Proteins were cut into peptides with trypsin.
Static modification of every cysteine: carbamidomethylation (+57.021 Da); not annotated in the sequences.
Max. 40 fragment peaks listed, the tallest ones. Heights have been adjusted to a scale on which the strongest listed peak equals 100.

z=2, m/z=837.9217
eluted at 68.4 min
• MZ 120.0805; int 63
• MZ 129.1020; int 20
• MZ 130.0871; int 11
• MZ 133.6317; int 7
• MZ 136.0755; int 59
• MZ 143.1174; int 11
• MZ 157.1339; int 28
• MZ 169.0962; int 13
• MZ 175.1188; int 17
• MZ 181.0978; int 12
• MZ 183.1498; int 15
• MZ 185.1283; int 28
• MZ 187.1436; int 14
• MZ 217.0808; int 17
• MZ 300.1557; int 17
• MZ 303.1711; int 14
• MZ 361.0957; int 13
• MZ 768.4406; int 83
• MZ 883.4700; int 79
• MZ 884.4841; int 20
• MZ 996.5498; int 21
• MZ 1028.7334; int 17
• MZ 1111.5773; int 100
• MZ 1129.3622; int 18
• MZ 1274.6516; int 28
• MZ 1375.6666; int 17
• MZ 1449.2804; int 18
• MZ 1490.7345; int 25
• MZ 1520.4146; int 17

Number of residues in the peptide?
It contains 14 residues.

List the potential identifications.
IADTYDIDGFILYR (prob. 99%)

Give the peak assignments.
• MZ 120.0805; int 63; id imm F
• MZ 129.1020; int 20; id ?
• MZ 130.0871; int 11; id ?
• MZ 133.6317; int 7; id ?
• MZ 136.0755; int 59; id imm Y
• MZ 143.1174; int 11; id ?
• MZ 157.1339; int 28; id a2
• MZ 169.0962; int 13; id ?
• MZ 175.1188; int 17; id y1
• MZ 181.0978; int 12; id ?
• MZ 183.1498; int 15; id ?
• MZ 185.1283; int 28; id b2
• MZ 187.1436; int 14; id ?
• MZ 217.0808; int 17; id DT internal
• MZ 300.1557; int 17; id b3
• MZ 303.1711; int 14; id ?
• MZ 361.0957; int 13; id ?
• MZ 768.4406; int 83; id y6
• MZ 883.4700; int 79; id y7
• MZ 884.4841; int 20; id y7 isotope
• MZ 996.5498; int 21; id y8
• MZ 1028.7334; int 17; id ?
• MZ 1111.5773; int 100; id y9
• MZ 1129.3622; int 18; id ?
• MZ 1274.6516; int 28; id y10
• MZ 1375.6666; int 17; id ?
• MZ 1449.2804; int 18; id ?
• MZ 1490.7345; int 25; id ?
• MZ 1520.4146; int 17; id ?